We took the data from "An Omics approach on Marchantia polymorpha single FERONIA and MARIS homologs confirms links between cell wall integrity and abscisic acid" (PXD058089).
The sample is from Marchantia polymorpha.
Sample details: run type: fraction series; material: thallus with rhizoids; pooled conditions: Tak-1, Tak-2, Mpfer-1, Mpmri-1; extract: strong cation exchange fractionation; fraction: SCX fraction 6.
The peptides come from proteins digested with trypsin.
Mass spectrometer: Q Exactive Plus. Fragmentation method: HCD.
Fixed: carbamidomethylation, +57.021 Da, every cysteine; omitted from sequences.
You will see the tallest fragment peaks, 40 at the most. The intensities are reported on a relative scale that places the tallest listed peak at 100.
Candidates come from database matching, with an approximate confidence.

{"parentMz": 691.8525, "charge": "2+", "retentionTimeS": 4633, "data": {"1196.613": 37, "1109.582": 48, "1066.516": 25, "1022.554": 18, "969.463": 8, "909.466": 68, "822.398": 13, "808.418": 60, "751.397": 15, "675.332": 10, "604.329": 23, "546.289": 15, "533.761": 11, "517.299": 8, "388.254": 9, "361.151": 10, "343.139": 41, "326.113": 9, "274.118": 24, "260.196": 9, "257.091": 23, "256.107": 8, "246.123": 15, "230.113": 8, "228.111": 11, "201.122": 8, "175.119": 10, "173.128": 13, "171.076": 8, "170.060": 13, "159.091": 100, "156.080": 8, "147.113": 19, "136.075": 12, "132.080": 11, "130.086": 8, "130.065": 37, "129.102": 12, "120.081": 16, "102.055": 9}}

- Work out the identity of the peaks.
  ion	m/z
y1	147.113
y2	260.196
y3	388.254
y4	517.299
y5	604.329
y6	751.397
y7	808.418
y8	909.466
y9	1022.554
y10	1109.582
y11	1196.613
b2	274.118
b3	361.151
y1-H2O	129.102
y1-NH3	130.086
y10-H2O²⁺	546.289
b2-H2O	256.107
b3-H2O	343.139
a2	246.123
internal SL-CO	173.128
internal SL	201.122
imm(E)	102.055
imm(F)	120.081
imm(W)	159.091

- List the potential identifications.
  1. WSSLTGFSEQIK | very high
Probable second peptide in the scan: TSEPFFLEEER [z=2] - y1 175.119, y5 675.332, b7 822.398, y7 969.463, y8 1066.516